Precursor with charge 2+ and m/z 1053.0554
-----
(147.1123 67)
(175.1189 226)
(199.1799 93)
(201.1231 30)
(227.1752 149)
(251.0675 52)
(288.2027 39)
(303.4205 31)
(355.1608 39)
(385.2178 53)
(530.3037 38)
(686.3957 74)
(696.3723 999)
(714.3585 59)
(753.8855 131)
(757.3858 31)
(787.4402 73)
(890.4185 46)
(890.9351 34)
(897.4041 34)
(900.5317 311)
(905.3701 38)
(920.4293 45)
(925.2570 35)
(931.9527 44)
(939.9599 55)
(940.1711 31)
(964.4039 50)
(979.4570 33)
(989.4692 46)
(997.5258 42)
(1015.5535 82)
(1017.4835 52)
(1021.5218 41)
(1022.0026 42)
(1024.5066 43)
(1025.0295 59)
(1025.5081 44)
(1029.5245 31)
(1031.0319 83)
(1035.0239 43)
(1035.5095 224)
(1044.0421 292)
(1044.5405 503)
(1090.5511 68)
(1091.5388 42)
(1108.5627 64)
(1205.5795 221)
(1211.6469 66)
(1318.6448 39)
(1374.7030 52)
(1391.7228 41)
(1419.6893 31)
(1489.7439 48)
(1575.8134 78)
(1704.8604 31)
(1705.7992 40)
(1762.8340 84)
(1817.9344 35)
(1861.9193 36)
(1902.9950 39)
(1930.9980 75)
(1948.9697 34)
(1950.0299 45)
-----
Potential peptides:
#1 LLVGSEDYGRDLTGVQNLR, 99%
PTMs: none
Calculated mass: 2104.0913 Da
Precursor error: +2.4 ppm
Share of listed intensity explained: 74%
Cleavages seen: 11 of 18
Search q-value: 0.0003
Protein match: Spectrin alpha chain, non-erythrocytic 1 (SPTAN1, Q13813)
Location: 1785-1803
Order not shown by the fragments: G4-E6, Y8-R10, G14-V15, Q16-N17
Explained peaks: 175.1189 -> y1 | 288.2027 -> y2 | 530.3037 -> y4 | 686.3957 -> y6 | 787.4402 -> y7 | 900.5317 -> y8 | 1015.5535 -> y9 | 1391.7228 -> y12 | 696.3723 -> y12++ | 753.8855 -> y13++ | 890.4185 -> y16++ | 939.9599 -> y17++ | 227.1752 -> b2 | 714.3585 -> b7 | 1090.5511 -> b10 | 1205.5795 -> b11 | 1318.6448 -> b12 | 1419.6893 -> b13 | 1575.8134 -> b15 | 1817.9344 -> b17 | 1930.9980 -> b18 | 385.2178 -> y3-NH3 | 997.5258 -> y9-H2O | 1211.6469 -> y11-NH3 | 1374.7030 -> y12-NH3 | 1489.7439 -> y13-NH3 | 1704.8604 -> y15-H2O | 1705.7992 -> y15-NH3 | 1762.8340 -> y16-NH3 | 1861.9193 -> y17-NH3 | 199.1799 -> a2 | 1902.9950 -> a18 | 1044.0421 -> precursor-H2O++ | 1044.5405 -> precursor-NH3++

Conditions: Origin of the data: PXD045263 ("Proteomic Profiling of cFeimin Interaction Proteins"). The sample was taken from Homo sapiens. Sample conditions: strain: HSkMC; material: skeletal muscle cells; genotype: overexpression of Flag-tagged cFeimin; treatment: adenoviral infection; bait Flag-cFeimin; time: 48 h differentiation; extract: anti-Flag (DYKDDDK) agarose pull-down; fraction: gel region 75-150 kDa. The proteins had been digested by trypsin. Spectra were recorded on Orbitrap Fusion using HCD fragmentation.